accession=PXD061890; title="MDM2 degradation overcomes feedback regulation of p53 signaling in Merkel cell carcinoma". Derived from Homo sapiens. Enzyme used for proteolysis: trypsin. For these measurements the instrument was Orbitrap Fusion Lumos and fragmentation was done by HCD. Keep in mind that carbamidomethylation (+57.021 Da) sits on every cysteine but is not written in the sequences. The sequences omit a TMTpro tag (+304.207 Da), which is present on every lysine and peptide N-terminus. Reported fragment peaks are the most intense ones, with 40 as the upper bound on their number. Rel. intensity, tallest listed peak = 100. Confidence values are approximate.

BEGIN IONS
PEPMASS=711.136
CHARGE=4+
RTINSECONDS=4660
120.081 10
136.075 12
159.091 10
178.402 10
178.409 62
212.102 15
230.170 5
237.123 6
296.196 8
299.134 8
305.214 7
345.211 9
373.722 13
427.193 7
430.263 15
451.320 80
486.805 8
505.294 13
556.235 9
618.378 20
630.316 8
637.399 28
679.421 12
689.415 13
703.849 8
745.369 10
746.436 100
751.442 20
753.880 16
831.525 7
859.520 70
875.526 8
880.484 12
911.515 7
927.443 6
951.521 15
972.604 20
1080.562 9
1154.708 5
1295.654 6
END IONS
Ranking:
1. EALAGLLVTYPNSQEAENWK: 99%
Molecular formula: C116[13C]14H203N27[15N]4O39
Calculated mass: 2840.5206 Da
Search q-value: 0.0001
Taxon: Homo sapiens
Order not fixed by the main ion series: E1-A2, V8-Y10, P11-N12, S13-Q14
Identified fragments: 451.320 is y1, 637.399 is y2, 751.442 is y3, 880.484 is y4, 951.521 is y5, 1080.562 is y6, 1295.654 is y8, 753.880 is y10²⁺, 505.294 is b2, 618.378 is b3, 689.415 is b4, 746.436 is b5, 859.520 is b6, 972.604 is b7, 745.369 is y10-NH3²⁺, 1154.708 is b9-H2O, 831.525 is a6, 212.102 is PN internal, 299.134 is PNS internal, 427.193 is PNSQ internal, 556.235 is PNSQE internal, 136.075 is imm Y, 159.091 is imm W, 305.214 is tag ion